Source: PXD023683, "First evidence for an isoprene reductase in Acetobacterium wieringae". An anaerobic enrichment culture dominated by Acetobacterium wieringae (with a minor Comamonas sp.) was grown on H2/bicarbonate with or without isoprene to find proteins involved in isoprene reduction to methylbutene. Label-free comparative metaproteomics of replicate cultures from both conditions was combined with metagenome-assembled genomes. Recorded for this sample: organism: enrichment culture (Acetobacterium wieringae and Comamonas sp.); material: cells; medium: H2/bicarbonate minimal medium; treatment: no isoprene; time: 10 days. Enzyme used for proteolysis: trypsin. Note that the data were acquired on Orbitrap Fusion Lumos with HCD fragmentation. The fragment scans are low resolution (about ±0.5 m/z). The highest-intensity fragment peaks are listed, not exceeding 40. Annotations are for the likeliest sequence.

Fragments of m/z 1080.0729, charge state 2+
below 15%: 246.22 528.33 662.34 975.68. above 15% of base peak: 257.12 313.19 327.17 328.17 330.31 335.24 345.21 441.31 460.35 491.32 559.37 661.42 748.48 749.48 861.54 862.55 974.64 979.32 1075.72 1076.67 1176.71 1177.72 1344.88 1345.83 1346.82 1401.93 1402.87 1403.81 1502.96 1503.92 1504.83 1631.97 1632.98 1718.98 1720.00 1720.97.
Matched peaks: y3 = 335.24; y5 = 491.32; y7 = 661.42; y8 = 748.48; y9 = 861.54; y10 = 974.64; y11 = 1075.72; y12 = 1176.71; y14 = 1344.88; y15 = 1401.93; y16 = 1502.96; y17 = 1631.97; y18 = 1718.98; b3 = 313.19; b4 = 441.31; b5 = 528.33; y20-H2O^2+ = 979.32; y7 isotope = 662.34; y8 isotope = 749.48; y9 isotope = 862.55; y10 isotope = 975.68; y11 isotope = 1076.67; y12 isotope = 1177.72; y14 isotope = 1345.83; y15 isotope = 1402.87; y16 isotope = 1503.92; y17 isotope = 1632.98; y18 isotope = 1720.00
Potential peptides:
1) IAQQSETGPATTIISGLGVGMK | 99%
Mods: none
Formula: C92H159N25O32S
Theoretical neutral mass: 2158.1304 Da
Mass error: +0.4 ppm
Share of listed intensity explained: 83%
Bond coverage: 14 of 21
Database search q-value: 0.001
Observed mass: 2158.131 Da